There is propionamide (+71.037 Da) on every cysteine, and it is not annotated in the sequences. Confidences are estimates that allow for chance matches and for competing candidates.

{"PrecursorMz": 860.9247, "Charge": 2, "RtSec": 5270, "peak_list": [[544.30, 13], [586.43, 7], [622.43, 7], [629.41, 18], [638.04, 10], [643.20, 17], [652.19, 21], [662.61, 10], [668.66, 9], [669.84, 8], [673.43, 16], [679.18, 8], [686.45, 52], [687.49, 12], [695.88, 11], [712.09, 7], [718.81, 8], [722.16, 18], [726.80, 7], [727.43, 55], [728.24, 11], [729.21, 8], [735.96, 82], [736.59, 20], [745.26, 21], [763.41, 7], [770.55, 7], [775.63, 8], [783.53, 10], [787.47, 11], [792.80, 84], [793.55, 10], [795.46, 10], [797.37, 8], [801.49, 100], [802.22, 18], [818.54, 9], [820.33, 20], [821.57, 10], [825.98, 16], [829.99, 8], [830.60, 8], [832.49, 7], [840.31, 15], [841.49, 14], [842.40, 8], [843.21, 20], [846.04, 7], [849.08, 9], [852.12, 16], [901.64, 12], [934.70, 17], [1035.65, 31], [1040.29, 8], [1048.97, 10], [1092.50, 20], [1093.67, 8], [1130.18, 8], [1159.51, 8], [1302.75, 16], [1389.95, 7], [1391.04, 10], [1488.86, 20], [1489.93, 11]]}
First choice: REEEEFNTGPLSVLT [0.99]
PTMs: none | Molecular formula: C74H117N19O28 | Backbone bonds with an ion: 10 of 14 | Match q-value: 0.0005 | Taxon: Homo sapiens | Order taken from the database: R1-E4, P10-L11
Annotated peaks:
- b14^2, 801.49
- y7, 686.45
- b8, 1035.65
- b9, 1092.50
- b13, 1488.86
- b6, 820.33
- y6, 629.41
- b11, 1302.75
- p-18^2, 852.12
- b5, 673.43
- b4, 544.30
- y7+i, 687.49
- y9, 901.64
- y8, 787.47
- b13+i, 1489.93
- b9+i, 1093.67
- y11-18, 1159.51
- b12, 1389.95

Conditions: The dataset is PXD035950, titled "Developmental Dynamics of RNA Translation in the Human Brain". Species of origin: Homo sapiens. The proteins underwent trypsin digestion. Spectra were acquired by CID fragmentation; the instrument was LTQ Orbitrap Velos. Fragments were measured at unit resolution, so match them within 0.5 m/z.